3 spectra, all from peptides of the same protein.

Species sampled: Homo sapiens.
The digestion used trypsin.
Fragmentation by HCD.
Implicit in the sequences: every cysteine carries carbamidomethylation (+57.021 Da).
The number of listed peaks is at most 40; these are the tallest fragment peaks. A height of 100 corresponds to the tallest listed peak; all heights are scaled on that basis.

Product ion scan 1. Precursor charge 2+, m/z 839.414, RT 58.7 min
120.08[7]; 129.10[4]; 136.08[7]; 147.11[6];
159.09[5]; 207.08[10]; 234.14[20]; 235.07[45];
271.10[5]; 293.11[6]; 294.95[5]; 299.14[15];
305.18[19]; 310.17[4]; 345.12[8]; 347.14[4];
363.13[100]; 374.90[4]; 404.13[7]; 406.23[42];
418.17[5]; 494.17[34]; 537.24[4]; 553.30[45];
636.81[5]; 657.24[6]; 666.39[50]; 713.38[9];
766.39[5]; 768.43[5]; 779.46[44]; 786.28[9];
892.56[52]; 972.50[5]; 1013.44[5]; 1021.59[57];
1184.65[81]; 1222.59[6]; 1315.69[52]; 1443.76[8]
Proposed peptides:
#1 M[Oxidation]SQMYEIILFTASK	99%
Peak assignments:
- y1, 147.11
- y2, 234.14
- y3, 305.18
- y4, 406.23
- y5, 553.30
- y6, 666.39
- y7, 779.46
- y8, 892.56
- y9, 1021.59
- y10, 1184.65
- y11, 1315.69
- y12, 1443.76
- b2, 235.07
- b3, 363.13
- b4, 494.17
- b5, 657.24
- b6, 786.28
- y1-H2O, 129.10
- y12-H2O++, 713.38
- b3-CH4SO, 299.14
- b3-H2O, 345.12
- a2, 207.08
- int YE, 293.11
- int SQM, 347.14
- int MYEI, 537.24
- immonium F, 120.08
- immonium Y, 136.08

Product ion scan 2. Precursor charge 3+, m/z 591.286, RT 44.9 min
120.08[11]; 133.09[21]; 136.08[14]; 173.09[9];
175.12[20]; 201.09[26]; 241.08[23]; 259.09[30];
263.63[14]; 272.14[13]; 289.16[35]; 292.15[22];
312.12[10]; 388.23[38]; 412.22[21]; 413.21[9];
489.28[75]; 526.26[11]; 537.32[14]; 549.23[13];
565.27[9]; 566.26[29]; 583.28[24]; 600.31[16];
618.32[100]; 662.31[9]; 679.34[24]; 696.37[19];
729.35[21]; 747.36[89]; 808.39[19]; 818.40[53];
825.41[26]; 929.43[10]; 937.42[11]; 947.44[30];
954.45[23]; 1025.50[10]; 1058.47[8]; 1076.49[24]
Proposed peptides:
#1 PSLNNGLEEAEETVNR	99%
Peak assignments:
- y1, 175.12
- y2, 289.16
- y3, 388.23
- y4, 489.28
- y5, 618.32
- y6, 747.36
- y7, 818.40
- y8, 947.44
- y9, 1076.49
- b4, 412.22
- b5, 526.26
- b6, 583.28
- b7, 696.37
- b8, 825.41
- b9, 954.45
- b10, 1025.50
- y2-NH3, 272.14
- y5-H2O, 600.31
- y6-H2O, 729.35
- y8-H2O, 929.43
- y9-H2O, 1058.47
- b6-H2O, 565.27
- b6-NH3, 566.26
- b7-NH3, 679.34
- b8-NH3, 808.39
- b9-NH3, 937.42
- int EA-CO, 173.09
- int EA, 201.09
- int EE-H2O, 241.08
- int EE, 259.09

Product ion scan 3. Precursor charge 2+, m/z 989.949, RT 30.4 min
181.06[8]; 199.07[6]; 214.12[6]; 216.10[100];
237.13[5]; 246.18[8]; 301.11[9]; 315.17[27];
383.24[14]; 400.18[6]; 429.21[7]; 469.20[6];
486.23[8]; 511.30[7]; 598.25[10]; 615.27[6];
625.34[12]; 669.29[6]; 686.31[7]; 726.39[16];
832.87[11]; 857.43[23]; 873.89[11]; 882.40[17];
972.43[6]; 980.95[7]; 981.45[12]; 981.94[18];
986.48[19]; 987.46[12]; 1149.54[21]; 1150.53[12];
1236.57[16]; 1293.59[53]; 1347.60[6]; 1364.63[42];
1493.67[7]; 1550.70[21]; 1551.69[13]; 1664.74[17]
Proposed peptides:
#1 SQVNGEAGSYEMTNQHVK	99%
Peak assignments:
- y2, 246.18
- y3, 383.24
- y4, 511.30
- y5, 625.34
- y6, 726.39
- y7, 857.43
- y8, 986.48
- y9, 1149.54
- y10, 1236.57
- y11, 1293.59
- y12, 1364.63
- y13, 1493.67
- y14, 1550.70
- y15, 1664.74
- y15++, 832.87
- y16++, 882.40
- b2, 216.10
- b3, 315.17
- b4, 429.21
- b5, 486.23
- b6, 615.27
- b7, 686.31
- y12-NH3, 1347.60
- y16-NH3++, 873.89
- b2-NH3, 199.07
- b5-NH3, 469.20
- b6-NH3, 598.25
- b7-NH3, 669.29
- prec-H2O++, 980.95
- int VN, 214.12
- int HV, 237.13
- int NGE, 301.11
- int VNGE, 400.18
- prec-H2O++ 13C, 981.45

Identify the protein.
CTD small phosphatase-like protein 2 (CTDSPL2, Q05D32).

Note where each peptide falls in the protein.
SQVNGEAGSYEMTNQHVK (104-121), PSLNNGLEEAEETVNR (209-224), MSQMYEIILFTASK (339-352).

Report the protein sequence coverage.
Coverage = 48/466 residues = 10%.